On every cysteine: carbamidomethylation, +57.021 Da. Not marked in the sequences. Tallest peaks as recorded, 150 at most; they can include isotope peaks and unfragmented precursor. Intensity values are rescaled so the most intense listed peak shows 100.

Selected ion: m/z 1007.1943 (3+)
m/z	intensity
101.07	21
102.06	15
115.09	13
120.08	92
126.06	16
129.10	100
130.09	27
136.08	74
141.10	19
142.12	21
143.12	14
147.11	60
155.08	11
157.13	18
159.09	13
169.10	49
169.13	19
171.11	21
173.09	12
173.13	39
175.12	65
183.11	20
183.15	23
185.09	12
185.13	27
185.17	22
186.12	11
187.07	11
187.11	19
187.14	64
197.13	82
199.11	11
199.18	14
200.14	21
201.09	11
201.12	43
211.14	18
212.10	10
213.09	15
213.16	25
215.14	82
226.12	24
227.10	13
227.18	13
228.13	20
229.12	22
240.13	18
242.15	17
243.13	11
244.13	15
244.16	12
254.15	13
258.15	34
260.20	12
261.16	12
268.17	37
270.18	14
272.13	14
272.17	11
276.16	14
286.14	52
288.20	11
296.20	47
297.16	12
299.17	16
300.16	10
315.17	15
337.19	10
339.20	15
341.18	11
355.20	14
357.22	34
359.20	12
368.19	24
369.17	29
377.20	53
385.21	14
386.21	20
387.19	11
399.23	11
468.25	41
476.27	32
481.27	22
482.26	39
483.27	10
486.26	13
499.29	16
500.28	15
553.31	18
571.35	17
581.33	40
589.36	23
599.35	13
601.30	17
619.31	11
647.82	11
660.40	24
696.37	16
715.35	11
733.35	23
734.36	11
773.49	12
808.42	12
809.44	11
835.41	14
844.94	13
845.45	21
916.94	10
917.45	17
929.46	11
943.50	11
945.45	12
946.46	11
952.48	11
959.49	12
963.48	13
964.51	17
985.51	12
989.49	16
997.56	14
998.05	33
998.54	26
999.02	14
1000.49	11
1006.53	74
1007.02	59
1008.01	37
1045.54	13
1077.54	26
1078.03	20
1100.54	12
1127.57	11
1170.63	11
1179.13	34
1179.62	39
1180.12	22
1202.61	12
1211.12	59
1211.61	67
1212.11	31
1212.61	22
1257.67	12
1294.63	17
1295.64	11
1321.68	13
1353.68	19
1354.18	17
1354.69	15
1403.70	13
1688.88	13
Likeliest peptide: IIYSIPPGIQGPEHPNPGKSFSARGFPR
Match confidence: less likely, 20%
Other candidates: LTRDLLNCSFKCSYVVTNGLGINVFK with an M+1 precursor (less likely, 10%)
The evidence is split between these peptides.
Observed mass: 3018.561 Da
Fragment annotation (first sequence): Imm-Q at 101.07, Imm-E at 102.06, Imm-F at 120.08, Imm-Y at 136.08, y_1 at 175.12, a_2 at 199.18, b_2 at 227.18, y_2 at 272.17, b_19++ at 998.54, y_13-NH3 at 1403.70

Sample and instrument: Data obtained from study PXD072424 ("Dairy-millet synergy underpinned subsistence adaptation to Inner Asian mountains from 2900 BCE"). The sample under study is from Homo sapiens. The sample: material: dental calculus; extract: EDTA demineralization, FASP tryptic digest. Cleavage enzyme: trypsin. Recorded on Q Exactive HF.